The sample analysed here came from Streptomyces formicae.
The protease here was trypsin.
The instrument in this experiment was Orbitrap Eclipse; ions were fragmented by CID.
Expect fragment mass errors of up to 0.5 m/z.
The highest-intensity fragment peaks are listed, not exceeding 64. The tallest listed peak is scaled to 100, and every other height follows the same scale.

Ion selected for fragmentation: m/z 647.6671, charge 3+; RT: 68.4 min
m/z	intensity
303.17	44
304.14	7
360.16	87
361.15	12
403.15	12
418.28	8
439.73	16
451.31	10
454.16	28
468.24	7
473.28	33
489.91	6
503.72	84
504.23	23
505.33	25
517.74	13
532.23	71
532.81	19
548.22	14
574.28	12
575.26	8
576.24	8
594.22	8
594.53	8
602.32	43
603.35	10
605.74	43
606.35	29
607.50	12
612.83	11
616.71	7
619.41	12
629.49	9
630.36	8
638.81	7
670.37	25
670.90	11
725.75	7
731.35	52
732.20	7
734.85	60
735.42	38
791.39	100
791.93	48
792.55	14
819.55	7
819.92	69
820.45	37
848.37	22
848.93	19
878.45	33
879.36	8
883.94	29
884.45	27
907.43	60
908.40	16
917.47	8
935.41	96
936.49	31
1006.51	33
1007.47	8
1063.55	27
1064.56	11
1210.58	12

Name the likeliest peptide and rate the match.
[TMTpro]-TVTGEDVGFEELGGAR - 0.99

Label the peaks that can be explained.
303.17,y3
360.16,y4
361.15,y4 iso1
439.73,y8^2+
468.24,y9^2+
473.28,y5
505.33,b2
517.74,y10^2+
532.23,b8^2+
602.32,y6
603.35,y6 iso1
605.74,b9^2+
606.35,b3
607.50,b3 iso1
670.37,b10^2+
725.75,b11-H2O^2+
731.35,y7
732.20,y7 iso1
734.85,b11^2+
791.39,b12^2+
819.92,b13^2+
848.37,b14^2+
878.45,y8
879.36,y8 iso1
883.94,b15^2+
907.43,b6
908.40,b6 iso1
917.47,y9-H2O
935.41,y9
936.49,y9 iso1
1006.51,b7
1007.47,b7 iso1
1063.55,b8
1064.56,b8 iso1
1210.58,b9